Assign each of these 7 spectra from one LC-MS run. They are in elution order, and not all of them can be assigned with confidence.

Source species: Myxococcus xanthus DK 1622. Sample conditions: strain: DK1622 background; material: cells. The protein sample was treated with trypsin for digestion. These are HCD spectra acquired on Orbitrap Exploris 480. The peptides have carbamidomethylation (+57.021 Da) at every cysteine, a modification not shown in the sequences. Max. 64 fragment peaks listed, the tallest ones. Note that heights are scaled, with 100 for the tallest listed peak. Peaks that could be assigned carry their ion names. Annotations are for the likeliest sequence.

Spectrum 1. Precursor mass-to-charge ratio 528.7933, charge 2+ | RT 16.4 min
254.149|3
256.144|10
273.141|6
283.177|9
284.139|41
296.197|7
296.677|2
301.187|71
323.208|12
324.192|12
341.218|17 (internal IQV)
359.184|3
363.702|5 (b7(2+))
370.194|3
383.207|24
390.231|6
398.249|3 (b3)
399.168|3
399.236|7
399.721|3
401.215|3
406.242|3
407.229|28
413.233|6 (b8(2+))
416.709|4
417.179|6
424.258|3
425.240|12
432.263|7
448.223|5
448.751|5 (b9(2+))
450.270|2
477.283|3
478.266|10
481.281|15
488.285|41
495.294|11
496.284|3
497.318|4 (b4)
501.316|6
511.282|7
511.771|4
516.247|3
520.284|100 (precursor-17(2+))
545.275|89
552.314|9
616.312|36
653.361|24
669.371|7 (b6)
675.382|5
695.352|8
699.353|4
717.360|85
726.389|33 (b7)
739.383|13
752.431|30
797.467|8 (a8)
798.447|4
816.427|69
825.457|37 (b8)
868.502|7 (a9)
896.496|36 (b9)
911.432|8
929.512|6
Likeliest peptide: RIQVGDGVAAA, 0.95
Error: -0.3 ppm | Explained intensity: 25% | Bonds covered: 6 of 10 | Organism: Myxococcus xanthus

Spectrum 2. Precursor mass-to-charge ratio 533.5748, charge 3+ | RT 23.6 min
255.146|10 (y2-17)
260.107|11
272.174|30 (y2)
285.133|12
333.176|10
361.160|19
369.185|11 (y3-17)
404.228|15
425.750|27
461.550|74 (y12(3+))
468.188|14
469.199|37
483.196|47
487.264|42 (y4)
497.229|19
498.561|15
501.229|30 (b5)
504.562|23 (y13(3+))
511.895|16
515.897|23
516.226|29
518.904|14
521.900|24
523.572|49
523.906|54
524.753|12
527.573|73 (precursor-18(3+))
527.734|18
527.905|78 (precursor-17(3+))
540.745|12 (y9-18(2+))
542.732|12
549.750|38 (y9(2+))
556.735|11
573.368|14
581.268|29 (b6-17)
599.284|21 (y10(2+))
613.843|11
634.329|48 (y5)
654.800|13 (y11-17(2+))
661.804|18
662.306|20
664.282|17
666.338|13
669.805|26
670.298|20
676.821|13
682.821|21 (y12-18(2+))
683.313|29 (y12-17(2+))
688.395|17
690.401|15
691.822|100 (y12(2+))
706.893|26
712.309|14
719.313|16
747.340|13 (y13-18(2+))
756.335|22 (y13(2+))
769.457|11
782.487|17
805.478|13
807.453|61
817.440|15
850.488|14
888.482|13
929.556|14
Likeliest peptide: SEGQVPISEFTNPR with a calcium ion in place of two protons (+37.947 Da) (unlocalised), 0.90
Organism: Myxococcus xanthus

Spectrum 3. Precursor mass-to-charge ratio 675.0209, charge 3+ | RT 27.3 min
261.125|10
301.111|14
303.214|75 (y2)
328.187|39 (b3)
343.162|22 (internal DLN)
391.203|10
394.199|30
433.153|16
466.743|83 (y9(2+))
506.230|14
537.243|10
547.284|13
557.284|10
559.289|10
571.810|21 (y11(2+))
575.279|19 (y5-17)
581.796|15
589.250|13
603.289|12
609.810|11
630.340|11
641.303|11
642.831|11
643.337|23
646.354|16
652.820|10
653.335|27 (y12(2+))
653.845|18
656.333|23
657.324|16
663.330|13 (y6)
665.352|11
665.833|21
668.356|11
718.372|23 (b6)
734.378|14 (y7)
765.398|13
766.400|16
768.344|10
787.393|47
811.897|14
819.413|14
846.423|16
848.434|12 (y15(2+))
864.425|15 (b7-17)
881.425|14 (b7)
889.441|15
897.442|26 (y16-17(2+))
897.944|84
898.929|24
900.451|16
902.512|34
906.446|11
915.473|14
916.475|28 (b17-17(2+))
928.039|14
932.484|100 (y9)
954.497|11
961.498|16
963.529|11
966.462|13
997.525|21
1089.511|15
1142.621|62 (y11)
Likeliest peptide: VIDLNYYPIPTAASSN[+0.9840]KR, 0.85
Error: -0.7 ppm | Explained intensity: 43% | Bonds covered: 7 of 17 | Organism: Myxococcus xanthus

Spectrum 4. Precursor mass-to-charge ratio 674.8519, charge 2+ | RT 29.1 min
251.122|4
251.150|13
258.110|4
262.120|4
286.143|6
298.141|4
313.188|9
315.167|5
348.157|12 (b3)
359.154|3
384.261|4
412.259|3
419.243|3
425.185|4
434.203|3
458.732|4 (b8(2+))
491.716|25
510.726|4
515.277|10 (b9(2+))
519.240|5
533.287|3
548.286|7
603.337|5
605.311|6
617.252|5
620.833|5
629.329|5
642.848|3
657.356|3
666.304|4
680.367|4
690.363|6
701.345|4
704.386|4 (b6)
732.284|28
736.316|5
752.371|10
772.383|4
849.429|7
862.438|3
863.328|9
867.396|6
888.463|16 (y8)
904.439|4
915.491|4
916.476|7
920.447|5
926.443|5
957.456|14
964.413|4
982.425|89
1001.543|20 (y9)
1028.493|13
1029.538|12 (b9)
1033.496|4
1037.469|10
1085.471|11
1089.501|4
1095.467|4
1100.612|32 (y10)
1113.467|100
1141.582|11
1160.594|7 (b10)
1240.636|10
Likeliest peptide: TM[+15.9949]VISRPDLMGL, 0.99
Error: +0.2 ppm | Explained intensity: 18% | Bonds covered: 7 of 11 | Organism: Myxococcus xanthus

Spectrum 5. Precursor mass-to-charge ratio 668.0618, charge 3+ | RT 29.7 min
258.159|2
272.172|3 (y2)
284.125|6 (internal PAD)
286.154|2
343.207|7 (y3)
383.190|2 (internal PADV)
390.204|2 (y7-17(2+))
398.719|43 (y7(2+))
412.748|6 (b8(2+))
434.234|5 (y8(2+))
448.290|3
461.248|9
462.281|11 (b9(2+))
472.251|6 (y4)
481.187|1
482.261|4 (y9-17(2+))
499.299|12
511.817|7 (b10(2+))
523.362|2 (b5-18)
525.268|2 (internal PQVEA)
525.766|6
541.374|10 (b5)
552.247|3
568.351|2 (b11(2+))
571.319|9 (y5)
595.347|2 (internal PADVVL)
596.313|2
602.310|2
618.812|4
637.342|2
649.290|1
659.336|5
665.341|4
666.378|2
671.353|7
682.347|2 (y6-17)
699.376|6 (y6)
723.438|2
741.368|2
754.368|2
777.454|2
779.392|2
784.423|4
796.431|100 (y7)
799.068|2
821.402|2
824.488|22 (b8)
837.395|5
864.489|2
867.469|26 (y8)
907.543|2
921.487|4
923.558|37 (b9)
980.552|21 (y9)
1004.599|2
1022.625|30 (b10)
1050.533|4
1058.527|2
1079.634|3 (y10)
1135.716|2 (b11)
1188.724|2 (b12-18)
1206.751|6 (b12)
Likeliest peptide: KLVSIPADVVLAPQVEAPR, 0.99
Error: +0.7 ppm | Explained intensity: 79% | Bonds covered: 11 of 18 | Organism: Myxococcus xanthus

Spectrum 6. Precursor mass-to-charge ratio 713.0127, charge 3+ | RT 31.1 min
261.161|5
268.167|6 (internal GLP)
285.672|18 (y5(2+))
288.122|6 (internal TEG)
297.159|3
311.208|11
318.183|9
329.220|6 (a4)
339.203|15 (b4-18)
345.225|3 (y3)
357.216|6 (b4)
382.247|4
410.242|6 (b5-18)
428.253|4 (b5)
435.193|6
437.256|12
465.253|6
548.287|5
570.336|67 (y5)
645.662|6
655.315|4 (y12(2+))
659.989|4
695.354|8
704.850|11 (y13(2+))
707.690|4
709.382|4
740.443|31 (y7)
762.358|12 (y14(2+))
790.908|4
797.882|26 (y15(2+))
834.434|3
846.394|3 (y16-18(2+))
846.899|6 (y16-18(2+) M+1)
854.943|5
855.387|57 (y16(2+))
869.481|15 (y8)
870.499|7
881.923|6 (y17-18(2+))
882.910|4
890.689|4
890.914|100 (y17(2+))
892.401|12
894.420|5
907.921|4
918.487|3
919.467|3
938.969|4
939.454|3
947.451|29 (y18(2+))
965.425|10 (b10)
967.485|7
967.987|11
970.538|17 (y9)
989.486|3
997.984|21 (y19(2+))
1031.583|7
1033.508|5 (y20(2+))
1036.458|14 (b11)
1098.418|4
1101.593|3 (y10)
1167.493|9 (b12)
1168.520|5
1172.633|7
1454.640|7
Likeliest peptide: AATLADADVDAMTEGLPQGLR and a sodium ion in place of a proton (+21.982 Da), position not fixed by the fragments, 0.90
Organism: Myxococcus xanthus

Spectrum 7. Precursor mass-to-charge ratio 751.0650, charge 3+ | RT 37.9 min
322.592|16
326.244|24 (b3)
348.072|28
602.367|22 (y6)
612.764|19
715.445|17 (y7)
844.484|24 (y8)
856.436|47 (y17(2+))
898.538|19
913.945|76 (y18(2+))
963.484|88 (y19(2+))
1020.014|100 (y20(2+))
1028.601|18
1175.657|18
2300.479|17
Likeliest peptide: VLIVDDVASSGDTLELATALAR with a sodium ion in place of a proton (+21.982 Da); the site is not settled, 0.40